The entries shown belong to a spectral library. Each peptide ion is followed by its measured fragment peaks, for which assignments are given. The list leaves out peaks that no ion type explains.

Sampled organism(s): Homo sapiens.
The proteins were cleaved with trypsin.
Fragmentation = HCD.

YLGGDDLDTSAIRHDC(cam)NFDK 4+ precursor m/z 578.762
[
110.072/4% <immonium H>,
115.050/10% <int GG>,
120.081/15% <immonium F>,
129.102/13% <y1-H2O>,
130.087/5% <y1-NH3>,
136.076/100% <immonium Y>,
147.113/13% <y1>,
171.113/4% <int LG>,
201.123/6% <int DL-CO>,
229.118/4% <int DL>,
230.077/11% <int GGD>,
231.061/4% <int DD>,
249.160/59% <a2>,
262.140/3% <y2>,
277.155/11% <b2>,
288.082/4% <int GDD>,
345.104/13% <int GGDD>,
602.779/3% <y9++>,
603.278/4% <y9++ isotope>,
621.251/6% <b6>,
638.298/10% <y10++>,
673.296/6% <y11-NH3++>,
679.295/4% <y18+++>,
681.814/16% <y11++>,
683.285/5% <y5>,
732.338/31% <y12++>,
780.847/9% <y13-H2O++>,
789.852/47% <y13++>,
846.393/16% <y14++>,
903.907/12% <y15++>,
961.424/4% <y16++>,
989.929/5% <y17++>,
1018.449/8% <y18++>
]
Conf.: secure, 99%